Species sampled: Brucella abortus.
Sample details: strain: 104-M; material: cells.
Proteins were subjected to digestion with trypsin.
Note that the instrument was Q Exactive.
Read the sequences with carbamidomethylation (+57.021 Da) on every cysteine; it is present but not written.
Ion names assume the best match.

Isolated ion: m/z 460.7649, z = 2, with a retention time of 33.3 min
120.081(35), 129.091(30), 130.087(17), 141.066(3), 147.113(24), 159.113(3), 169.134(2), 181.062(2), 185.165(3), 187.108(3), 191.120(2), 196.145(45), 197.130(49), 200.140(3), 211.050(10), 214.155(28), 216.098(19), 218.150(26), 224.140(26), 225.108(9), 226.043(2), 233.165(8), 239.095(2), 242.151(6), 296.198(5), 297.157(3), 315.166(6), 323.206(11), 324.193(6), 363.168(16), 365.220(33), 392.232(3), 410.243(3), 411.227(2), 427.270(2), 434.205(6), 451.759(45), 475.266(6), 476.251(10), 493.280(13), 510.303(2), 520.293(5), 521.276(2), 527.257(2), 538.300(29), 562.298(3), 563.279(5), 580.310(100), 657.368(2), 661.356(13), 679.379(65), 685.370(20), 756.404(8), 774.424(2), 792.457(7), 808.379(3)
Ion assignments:
580.310	y5+
679.379	y6+
451.759	parent-H2O++
120.081	F immonium
365.220	y3+
538.300	b5-H2O+
214.155	a2+
224.140	b2-H2O+
218.150	y2+
147.113	y1+
685.370	b6-H2O+
216.098	int. SQ
130.087	y1-NH3+
363.168	int. SQF
493.280	y4+
323.206	b3-H2O+
476.251	y4-NH3+
756.404	b7-H2O+
792.457	y7+
242.151	b2+
324.193	b3-NH3+
315.166	int. VSQ
434.205	int. SQFA
475.266	y4-H2O+
563.279	y5-NH3+
200.140	y2-H2O+
297.157	int. VSQ-H2O
159.113	int. VS-CO
562.298	y5-H2O+
187.108	int. VS
410.243	b4-H2O+
774.424	b7+
411.227	b4-NH3+
Rank 1: QLVSQFAK [secure, 99%]
Modifications: none
Intensity explained: 74%
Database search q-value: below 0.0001
Observed mass: 919.515 Da
Order not fixed by the main ion series: none